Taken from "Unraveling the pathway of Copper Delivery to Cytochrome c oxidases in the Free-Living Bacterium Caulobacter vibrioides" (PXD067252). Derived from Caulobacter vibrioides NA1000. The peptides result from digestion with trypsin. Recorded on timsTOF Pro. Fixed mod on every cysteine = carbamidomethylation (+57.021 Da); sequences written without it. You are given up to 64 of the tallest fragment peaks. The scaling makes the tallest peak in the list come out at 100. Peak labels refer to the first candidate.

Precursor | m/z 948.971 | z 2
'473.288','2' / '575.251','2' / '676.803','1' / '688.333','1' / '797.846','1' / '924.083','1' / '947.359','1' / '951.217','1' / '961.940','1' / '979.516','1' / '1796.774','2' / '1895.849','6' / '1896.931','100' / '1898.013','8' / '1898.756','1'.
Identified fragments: y4 = 473.288; y8 = 979.516; b5 = 575.251; b6 = 688.333; prec = 1896.931
Peptide: KMAEDLTEYLTEQGIR
Match confidence: probable, 90%
Theoretical neutral mass: 1895.9299 Da | Intensity explained: 81% | Species: Caulobacter vibrioides | Measured neutral mass: 1895.927 Da